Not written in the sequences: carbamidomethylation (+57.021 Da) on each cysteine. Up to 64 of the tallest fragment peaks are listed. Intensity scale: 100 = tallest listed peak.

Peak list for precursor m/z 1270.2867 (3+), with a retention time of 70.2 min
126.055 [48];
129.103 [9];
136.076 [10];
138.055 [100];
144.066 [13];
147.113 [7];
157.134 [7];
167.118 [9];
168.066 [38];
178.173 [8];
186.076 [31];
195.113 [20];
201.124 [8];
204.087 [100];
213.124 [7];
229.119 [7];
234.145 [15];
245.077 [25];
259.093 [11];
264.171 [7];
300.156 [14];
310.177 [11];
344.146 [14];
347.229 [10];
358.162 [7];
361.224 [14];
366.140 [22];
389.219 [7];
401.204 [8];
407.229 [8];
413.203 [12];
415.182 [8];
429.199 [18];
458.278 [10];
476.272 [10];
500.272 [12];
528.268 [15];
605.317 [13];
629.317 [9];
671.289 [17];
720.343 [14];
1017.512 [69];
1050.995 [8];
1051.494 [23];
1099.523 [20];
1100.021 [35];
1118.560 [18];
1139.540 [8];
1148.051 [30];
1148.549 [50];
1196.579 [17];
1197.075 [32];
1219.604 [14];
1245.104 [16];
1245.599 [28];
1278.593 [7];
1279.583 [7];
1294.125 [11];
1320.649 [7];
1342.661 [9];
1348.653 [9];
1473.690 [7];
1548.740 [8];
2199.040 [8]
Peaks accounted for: {"129.103": "y1-H2O", "147.113": "y1", "157.134": "a2", "167.118": "b2-H2O", "234.145": "y2", "300.156": "b3", "344.146": "DEV internal", "347.229": "y3", "358.162": "LDE internal", "389.219": "PPPP internal", "401.204": "a4", "413.203": "PSLD internal", "429.199": "b4", "476.272": "y4", "500.272": "a5", "528.268": "b5", "605.317": "y5", "629.317": "b6", "671.289": "PSLDEE internal", "720.343": "y6", "1017.512": "y9", "1050.995": "y19 2+", "1051.494": "y19 2+ isotope", "1099.523": "y20 2+", "1100.021": "y20 2+ isotope", "1118.560": "y10", "1139.540": "y21-NH3 2+", "1148.051": "y21 2+", "1148.549": "y21 2+ isotope", "1196.579": "y22 2+", "1197.075": "y22 2+ isotope", "1219.604": "y11", "1245.104": "y23 2+", "1245.599": "y23 2+ isotope", "1348.653": "y12", "1548.740": "y14"}
Sequence: ALDEVTSSQPPPPPPPPPPTQEAQ[Deamidated]ETTPSLDEELSK via the M+1 peak
Certainty: 35%
Alternative assignments: ALDEVTSSQPPPPPPPPPPTQ[Deamidated]EAQ[Deamidated]ETTPSLDEELSK [35%]; ALDEVTSSQ[Deamidated]PPPPPPPPPPTQEAQ[Deamidated]ETTPSLDEELSK [10%]; something else [20%]

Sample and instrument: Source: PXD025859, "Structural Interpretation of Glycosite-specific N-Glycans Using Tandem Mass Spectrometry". Experimental condition: organism: Mus musculus; material: brain; treatment: sialidase. Cleavage enzyme: trypsin. The mass spectrometer used was Orbitrap Fusion Lumos, with HCD as the fragmentation method.